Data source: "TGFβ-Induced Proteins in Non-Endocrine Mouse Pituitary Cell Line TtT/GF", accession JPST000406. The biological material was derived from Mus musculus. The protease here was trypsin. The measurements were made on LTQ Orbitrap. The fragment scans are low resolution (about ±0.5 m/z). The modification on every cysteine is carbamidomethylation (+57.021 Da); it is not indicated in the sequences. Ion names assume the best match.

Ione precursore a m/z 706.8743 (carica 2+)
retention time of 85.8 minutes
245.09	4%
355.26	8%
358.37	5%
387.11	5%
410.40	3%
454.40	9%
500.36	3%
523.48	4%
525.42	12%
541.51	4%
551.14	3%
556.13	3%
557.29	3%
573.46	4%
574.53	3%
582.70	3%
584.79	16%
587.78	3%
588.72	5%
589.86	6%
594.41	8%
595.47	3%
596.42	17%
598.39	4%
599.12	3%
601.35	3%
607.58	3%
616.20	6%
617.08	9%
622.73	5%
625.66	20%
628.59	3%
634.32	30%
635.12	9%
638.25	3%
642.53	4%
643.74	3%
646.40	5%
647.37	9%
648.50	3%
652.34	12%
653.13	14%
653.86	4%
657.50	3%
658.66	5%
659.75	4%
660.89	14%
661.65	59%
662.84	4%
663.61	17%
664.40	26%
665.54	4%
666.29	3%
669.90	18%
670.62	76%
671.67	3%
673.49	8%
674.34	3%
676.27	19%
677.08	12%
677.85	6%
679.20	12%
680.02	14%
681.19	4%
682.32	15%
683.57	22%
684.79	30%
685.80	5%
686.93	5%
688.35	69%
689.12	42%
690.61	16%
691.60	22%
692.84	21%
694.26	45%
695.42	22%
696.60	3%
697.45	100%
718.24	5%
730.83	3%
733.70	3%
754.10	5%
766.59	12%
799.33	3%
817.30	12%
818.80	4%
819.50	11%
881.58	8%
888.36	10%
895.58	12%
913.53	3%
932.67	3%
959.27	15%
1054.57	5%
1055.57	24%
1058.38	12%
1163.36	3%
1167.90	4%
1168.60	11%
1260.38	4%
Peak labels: y3 +MAK[Label:13C(6)] 355.26 | y4 +V 454.40 | y5 +A 525.42 | y6 +A 596.42 | y8 +AV 766.59 | y9 +E 895.58 | y10 +C 1055.57 | y11 +L 1168.60 | y11++ 584.79 | b2 +ML 245.09 | b3 +L 358.37 | b5 +CE 647.37 | b6 +A 718.24 | b7 +V 817.30 | b8 +A 888.36 | b10 +AV 1058.38 | b4-H2O 500.36 | b7-H2O 799.33 | precursor-H2O++ 697.45 | b5 isotope 648.50
Candidate sequences:
* MLLCEAVAAVMAK[Label:13C(6)]: 99%
PTMs: a heavy SILAC label on K13
Calculated monoisotopic mass: 1411.7333 Da
Backbone bonds with an ion: 9 of 12
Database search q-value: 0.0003
Taxon: Mus musculus
Precursor neutral mass: 1411.734 Da
Order not shown by the fragments: M1-L2, M11-K13